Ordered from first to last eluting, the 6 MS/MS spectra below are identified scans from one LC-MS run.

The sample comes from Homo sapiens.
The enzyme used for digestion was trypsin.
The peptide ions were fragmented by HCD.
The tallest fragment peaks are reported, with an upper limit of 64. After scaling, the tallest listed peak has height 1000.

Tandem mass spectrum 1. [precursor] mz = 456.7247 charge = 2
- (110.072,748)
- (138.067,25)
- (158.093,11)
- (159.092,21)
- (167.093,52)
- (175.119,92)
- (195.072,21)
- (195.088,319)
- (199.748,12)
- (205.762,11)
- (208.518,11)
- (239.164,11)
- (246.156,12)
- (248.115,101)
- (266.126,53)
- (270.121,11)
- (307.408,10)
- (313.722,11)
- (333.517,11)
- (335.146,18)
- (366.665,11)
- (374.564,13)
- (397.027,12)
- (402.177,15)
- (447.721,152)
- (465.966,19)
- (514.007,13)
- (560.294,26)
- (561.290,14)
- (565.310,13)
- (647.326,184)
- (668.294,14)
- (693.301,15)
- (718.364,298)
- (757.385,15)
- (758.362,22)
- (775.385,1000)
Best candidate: HGASWQAR, 99%
Calculated monoisotopic mass: 911.4362 Da
Error: -1.5 ppm
Intensity explained: 92%
Fragment matches:
775.385  y7
110.072  Imm-H
195.088  b2
718.364  y6
647.326  y5
447.721  precursor-H2O^2+
248.115  b3-H2O
175.119  y1
266.126  b3
167.093  a2
560.294  y4
758.362  y7-NH3
159.092  Imm-W
335.146  b4-H2O
402.177  int SWQ
246.156  y2
158.093  y1-NH3
270.121  b5^2+

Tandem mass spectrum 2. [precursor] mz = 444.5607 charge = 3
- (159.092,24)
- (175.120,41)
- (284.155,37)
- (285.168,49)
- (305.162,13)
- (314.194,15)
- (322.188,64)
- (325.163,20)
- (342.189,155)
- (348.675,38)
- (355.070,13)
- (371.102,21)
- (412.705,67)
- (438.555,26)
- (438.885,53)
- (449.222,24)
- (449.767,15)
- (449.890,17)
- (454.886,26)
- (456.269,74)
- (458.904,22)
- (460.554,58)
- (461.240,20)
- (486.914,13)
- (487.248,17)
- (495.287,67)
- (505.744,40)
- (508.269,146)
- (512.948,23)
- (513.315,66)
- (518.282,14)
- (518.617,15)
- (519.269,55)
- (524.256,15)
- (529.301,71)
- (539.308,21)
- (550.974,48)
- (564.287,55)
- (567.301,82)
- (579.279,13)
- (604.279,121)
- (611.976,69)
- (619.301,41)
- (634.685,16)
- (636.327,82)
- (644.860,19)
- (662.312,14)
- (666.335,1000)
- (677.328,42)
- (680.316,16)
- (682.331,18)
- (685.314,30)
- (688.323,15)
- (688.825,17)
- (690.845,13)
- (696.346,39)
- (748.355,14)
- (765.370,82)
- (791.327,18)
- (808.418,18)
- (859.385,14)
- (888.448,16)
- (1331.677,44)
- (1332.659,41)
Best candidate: RQGPQEQWFR, 99%
Calculated monoisotopic mass: 1330.6531 Da
Error: +5.4 ppm
Intensity explained: 63%
Fragment matches:
666.335  precursor^2+
342.189  b3
508.269  y3
765.370  y5
567.301  b5
636.327  y4
412.705  b7^2+
322.188  y2
438.885  precursor-NH3^3+
285.168  b2
619.301  y4-NH3
175.120  y1
505.744  b8^2+
696.346  b6
348.675  b6^2+
284.155  b5^2+
438.555  precursor-H2O^3+
159.092  Imm-W
539.308  a5
325.163  b3-NH3
524.256  y8^2+
314.194  a3
579.279  b9^2+
305.162  y2-NH3

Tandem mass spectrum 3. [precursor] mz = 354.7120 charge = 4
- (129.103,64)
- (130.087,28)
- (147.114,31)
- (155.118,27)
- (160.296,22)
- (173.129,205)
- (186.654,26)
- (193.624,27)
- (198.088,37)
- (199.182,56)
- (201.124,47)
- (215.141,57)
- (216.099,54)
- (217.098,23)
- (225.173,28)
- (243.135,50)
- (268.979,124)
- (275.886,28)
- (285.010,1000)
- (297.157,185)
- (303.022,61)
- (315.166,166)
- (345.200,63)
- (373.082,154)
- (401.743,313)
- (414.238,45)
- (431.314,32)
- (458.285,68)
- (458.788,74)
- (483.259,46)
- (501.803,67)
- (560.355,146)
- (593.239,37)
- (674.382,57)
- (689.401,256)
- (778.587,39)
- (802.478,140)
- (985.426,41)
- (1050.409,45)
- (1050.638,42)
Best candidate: QSVVSLLEERKK, 99%
Calculated monoisotopic mass: 1414.8144 Da
Error: +3.2 ppm
Intensity explained: 54%
Fragment matches:
401.743  y6^2+
689.401  y5
173.129  int SL-CO
297.157  b3-H2O
315.166  b3
560.355  y4
802.478  y6
458.788  y7^2+ iso1
458.285  y7^2+
501.803  y8^2+
129.103  y1-H2O
345.200  y5^2+
215.141  int LE-CO
216.099  b2
243.135  int LE
201.124  int SL
483.259  b5-H2O
414.238  b4
198.088  b2-H2O
431.314  y3
147.114  y1
130.087  y1-NH3

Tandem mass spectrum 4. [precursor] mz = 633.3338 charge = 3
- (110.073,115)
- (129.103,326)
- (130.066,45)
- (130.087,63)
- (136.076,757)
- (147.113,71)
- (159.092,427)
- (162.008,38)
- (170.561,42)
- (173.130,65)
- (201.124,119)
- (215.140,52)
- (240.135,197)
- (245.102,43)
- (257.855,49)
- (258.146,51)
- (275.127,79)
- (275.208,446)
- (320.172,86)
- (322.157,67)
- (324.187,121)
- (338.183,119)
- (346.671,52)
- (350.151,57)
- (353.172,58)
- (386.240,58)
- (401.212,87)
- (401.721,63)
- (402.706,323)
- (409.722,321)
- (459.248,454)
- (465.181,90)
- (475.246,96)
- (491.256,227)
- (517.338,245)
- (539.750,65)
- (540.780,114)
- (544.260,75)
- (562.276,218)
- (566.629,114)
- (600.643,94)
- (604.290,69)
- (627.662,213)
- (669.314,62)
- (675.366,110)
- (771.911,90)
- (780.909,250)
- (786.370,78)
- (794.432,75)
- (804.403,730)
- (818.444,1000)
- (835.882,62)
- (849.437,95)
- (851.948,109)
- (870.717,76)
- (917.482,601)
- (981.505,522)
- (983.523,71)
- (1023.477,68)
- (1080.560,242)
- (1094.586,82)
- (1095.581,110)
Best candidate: VTHHSIELYWDLEKK, 99%
Calculated monoisotopic mass: 1896.9734 Da
Error: +3.2 ppm
Intensity explained: 87%
Fragment matches:
818.444  y6
136.076  Imm-Y
804.403  b7
917.482  b8
981.505  y7
459.248  b8^2+
275.208  y2
159.092  Imm-W
129.103  y1-H2O
402.706  b7^2+
409.722  y6^2+
780.909  y12^2+
517.338  y4
1080.560  b9
491.256  y7^2+
562.276  b5
627.662  precursor-NH3^3+
240.135  int EK-H2O
338.183  b3
201.124  b2
110.073  Imm-H
540.780  b9^2+
566.629  y13^3+
675.366  b6
1095.581  y8 iso1
475.246  b4
849.437  y13^2+
465.181  int YWD
771.911  y12-H2O^2+
401.212  y6-NH3^2+
320.172  b3-H2O
1094.586  y8
275.127  int HH
544.260  b5-H2O
147.113  y1
322.157  int YW-CO
173.130  a2
130.087  y1-NH3
386.240  y3-H2O
350.151  int YW
258.146  int EK

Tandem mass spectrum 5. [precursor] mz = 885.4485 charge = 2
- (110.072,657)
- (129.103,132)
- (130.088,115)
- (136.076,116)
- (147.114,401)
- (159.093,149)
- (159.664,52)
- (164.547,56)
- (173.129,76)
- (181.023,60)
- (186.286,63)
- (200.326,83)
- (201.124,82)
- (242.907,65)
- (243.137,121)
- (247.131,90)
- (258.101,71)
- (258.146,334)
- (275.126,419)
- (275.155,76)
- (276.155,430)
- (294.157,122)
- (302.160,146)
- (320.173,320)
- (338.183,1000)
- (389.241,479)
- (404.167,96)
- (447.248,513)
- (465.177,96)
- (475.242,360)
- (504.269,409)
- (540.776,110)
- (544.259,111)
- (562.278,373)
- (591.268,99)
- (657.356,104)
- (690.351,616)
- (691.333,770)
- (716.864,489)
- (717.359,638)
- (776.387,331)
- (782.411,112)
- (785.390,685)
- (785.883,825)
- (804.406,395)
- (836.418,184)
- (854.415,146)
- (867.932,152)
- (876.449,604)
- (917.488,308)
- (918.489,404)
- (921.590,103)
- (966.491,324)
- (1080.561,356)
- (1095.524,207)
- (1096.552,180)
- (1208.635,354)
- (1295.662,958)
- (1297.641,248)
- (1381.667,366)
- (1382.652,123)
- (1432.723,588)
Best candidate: VTHHSIELYWDLEK, 99%
Calculated monoisotopic mass: 1768.8784 Da
Error: +2.3 ppm
Intensity explained: 81%
Fragment matches:
338.183  b3
1295.662  y10
691.333  b11^2+
785.390  y12^2+
110.072  Imm-H
717.359  y11^2+ iso1
690.351  y5
876.449  precursor-H2O^2+
1432.723  y11
447.248  a4
716.864  y11^2+
389.241  y3
276.155  y2
275.126  int HH
504.269  y4
147.114  y1
804.406  b7
562.278  b5
1381.667  b11
475.242  b4
1080.561  b9
1208.635  y9
258.146  y2-H2O
776.387  y12-H2O^2+
966.491  y7
320.173  b3-H2O
917.488  b8
1095.524  y8
159.093  Imm-W
129.103  y1-H2O
243.137  int IE
136.076  Imm-Y
130.088  y1-NH3
544.259  b5-H2O
540.776  b9^2+
657.356  b6-H2O
465.177  int YWD
247.131  int HH-CO
201.124  b2
173.129  a2

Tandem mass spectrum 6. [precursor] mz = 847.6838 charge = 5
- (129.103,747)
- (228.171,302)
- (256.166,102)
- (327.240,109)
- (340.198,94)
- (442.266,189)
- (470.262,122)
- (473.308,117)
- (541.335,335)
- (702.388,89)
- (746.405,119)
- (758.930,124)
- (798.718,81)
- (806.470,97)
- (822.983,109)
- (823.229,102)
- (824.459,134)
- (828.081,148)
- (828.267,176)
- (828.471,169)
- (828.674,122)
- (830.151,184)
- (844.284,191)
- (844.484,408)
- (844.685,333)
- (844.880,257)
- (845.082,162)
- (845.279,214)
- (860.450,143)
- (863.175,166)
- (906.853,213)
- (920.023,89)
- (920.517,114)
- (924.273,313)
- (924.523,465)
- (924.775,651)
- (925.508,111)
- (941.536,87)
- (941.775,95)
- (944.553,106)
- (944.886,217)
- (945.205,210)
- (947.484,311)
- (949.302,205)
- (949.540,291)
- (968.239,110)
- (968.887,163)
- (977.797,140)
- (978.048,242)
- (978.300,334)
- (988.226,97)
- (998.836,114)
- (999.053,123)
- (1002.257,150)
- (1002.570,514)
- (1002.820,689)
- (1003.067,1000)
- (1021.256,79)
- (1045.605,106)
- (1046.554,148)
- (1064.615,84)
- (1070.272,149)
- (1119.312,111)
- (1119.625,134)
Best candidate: VKVDVPNKFGFTALMVAAQKGYTRLVKILVSNGTDVNLK, 90%
Calculated monoisotopic mass: 4233.3712 Da
Error: +2.7 ppm
Intensity explained: 39%
Fragment matches:
129.103  y1-H2O
844.484  precursor-NH3^5+ iso1
541.335  b5
844.685  precursor-NH3^5+ iso2
947.484  y9
228.171  b2
844.880  precursor-NH3^5+ iso3
944.886  y26^3+ iso1
906.853  y25^3+
844.284  precursor-NH3^5+
442.266  b4
830.151  y23^3+
863.175  y24^3+
1046.554  y10
860.450  y8
824.459  b15^2+
758.930  b14^2+
746.405  y7
473.308  y4
327.240  b3
944.553  y26^3+
1045.605  y19^2+
988.226  b27^3+
806.470  y22^3+
340.198  int PNK
702.388  b13^2+